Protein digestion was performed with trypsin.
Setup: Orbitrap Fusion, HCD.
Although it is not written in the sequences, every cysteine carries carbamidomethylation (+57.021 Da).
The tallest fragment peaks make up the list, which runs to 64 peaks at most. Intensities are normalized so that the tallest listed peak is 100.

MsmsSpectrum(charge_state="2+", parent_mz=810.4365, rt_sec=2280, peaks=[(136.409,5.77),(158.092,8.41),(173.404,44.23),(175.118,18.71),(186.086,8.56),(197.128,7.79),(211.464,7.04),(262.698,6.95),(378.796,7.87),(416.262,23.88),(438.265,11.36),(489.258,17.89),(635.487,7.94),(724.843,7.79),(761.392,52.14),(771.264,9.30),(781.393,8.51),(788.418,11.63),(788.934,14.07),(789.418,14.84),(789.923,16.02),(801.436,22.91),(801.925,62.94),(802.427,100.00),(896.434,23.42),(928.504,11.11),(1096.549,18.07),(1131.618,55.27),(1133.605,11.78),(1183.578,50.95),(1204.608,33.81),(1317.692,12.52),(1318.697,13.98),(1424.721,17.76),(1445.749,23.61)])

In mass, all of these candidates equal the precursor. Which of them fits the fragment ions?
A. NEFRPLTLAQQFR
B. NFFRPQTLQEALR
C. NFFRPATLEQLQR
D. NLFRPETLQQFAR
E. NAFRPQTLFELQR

The answer is NAFRPQTLFELQR, option E.

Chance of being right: 99%
Annotated peaks: {"158.092": "a2", "175.118": "y1", "186.086": "b2", "416.262": "y3", "489.258": "b4", "788.418": "y6-NH3", "801.436": "parent-H2O++", "801.925": "parent-NH3++", "802.427": "parent-NH3++ isotope", "928.504": "b8", "1131.618": "y9", "1204.608": "b10", "1317.692": "b11", "1318.697": "b11 isotope", "1445.749": "b12"}
Likely interfering peptide: VPAGISSLTMAYSAPR [z=2] - b2 197.128, y8 896.434, y10 1096.549, y11 1183.578, y14 1424.721